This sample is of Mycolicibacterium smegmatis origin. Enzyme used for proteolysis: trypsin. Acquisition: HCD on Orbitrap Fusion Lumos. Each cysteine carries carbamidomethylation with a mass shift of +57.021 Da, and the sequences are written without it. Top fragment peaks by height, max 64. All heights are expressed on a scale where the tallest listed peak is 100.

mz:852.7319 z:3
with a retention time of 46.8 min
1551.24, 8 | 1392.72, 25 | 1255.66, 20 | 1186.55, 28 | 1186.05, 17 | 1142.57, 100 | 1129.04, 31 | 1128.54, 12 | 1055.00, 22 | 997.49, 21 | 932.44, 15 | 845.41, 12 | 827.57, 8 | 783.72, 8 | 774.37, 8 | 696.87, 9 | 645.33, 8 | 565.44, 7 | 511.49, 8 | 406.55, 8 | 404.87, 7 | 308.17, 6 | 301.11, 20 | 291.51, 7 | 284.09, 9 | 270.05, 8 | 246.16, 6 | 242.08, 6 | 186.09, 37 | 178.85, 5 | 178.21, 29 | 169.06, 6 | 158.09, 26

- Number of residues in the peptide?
  Residue count: 24.

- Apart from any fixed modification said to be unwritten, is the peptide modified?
  No modifications to list.

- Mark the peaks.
  158.09 -> a2, 169.06 -> b2-NH3, 186.09 -> b2, 246.16 -> y2, 284.09 -> b3-NH3, 301.11 -> b3, 308.17 -> int. AVH, 645.33 -> y6, 696.87 -> y13^2, 774.37 -> y7, 845.41 -> y8, 932.44 -> y9, 997.49 -> y19^2, 1055.00 -> y20^2, 1128.54 -> y21^2, 1129.04 -> y21^2 iso1, 1142.57 -> y11, 1186.05 -> y22^2, 1186.55 -> y22^2 iso1, 1255.66 -> y12, 1392.72 -> y13

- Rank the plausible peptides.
  NADFDGDQMAVHLPLSAEAQAEAR [high]

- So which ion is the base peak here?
  m/z 1142.57 = y11; the last 11 residues (PLSAEAQAEAR), charge 1+.

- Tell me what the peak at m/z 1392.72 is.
  The ion at m/z 1392.72 is y13, corresponding to the last 13 residues (HLPLSAEAQAEAR), charge 1+.

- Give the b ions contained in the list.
  b2 and b3.

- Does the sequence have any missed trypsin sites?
  It has none.